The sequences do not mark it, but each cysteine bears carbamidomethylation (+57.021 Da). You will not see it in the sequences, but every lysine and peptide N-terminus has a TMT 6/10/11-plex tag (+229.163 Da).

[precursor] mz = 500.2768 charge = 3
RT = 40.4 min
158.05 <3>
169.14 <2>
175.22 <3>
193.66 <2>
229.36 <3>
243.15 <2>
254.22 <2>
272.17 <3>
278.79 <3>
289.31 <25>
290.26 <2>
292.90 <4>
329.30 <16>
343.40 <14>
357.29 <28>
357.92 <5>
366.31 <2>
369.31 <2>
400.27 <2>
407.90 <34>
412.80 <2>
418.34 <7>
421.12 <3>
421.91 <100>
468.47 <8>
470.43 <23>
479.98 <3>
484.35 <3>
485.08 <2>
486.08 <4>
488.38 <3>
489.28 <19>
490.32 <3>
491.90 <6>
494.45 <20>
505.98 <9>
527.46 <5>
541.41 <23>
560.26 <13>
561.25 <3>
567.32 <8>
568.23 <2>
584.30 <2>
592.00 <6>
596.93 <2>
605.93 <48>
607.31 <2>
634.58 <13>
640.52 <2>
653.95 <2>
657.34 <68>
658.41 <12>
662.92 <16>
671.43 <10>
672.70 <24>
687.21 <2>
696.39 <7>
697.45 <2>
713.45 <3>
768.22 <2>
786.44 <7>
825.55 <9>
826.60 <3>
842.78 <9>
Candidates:
#1 RVVEEPAAEGGR - 99%
Formula: C60[13C]4H108N19[15N]O21
Theoretical neutral mass: 1497.8102 Da
Share of listed intensity explained: 74%
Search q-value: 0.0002
Protein's organism: Paratrimastix pyriformis
Fragment assignments: 175.22 y1; 289.31 y3; 329.30 y7++; 357.29 b4++; 418.34 y4; 421.91 b5++; 468.47 b2-NH3; 470.43 b6++; 489.28 y5; 490.32 y5 isotope; 494.45 parent-H2O+++; 505.98 b7++; 541.41 b8++; 560.26 y6; 561.25 y6 isotope; 567.32 b3-NH3; 568.23 b3-NH3 isotope; 605.93 b9++; 634.58 b10++; 657.34 y7; 658.41 y7 isotope; 662.92 b11++; 713.45 b4; 786.44 y8; 825.55 b5-NH3; 826.60 b5-NH3 isotope; 842.78 b5

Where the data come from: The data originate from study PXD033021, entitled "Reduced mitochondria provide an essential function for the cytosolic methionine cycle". This sample is of Paratrimastix pyriformis origin. Sample conditions: material: cells; tmt channels: differential centrifugation subcellular fractions (LOPIT). The peptides result from digestion with trypsin. Measured on Orbitrap Fusion (CID). The fragment scans are low resolution (about ±0.5 m/z).